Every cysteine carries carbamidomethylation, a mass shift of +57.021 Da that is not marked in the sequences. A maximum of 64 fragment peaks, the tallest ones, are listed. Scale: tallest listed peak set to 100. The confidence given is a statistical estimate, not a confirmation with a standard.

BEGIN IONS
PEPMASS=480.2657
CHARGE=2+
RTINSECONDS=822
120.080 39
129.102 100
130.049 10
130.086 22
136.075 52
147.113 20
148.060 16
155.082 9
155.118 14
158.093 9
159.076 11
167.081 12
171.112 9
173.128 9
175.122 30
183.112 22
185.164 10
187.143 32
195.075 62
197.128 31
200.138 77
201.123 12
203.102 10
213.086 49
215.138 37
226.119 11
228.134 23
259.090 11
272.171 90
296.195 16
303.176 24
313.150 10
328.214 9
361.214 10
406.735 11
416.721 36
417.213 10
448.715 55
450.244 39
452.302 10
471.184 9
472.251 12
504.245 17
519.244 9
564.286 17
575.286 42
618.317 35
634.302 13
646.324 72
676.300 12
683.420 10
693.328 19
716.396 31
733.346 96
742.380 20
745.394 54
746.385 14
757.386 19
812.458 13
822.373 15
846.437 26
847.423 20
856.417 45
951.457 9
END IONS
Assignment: ITVAASQGGR, probability 99%
Modified residues: none
Chemical formula: C39H70N14O14
Calculated mass: 958.5196 Da
Backbone bonds with an ion: 7 of 9
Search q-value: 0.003
Species: Caenorhabditis elegans
Precursor neutral mass: 958.517 Da
Interpreted peaks: y1-17 158.09 | y1 175.12 | a2 187.14 | b2-18 197.13 | b2 215.14 | b3-18 296.20 | y4 417.21 | y5 504.25 | y6 575.29 | y7 646.32 | y8 745.39 | y9 846.44

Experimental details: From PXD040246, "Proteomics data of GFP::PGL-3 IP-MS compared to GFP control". Sample organism: Caenorhabditis elegans. enzyme=trypsin. Tandem mass spectra were obtained on Orbitrap Exploris 480 by means of HCD fragmentation.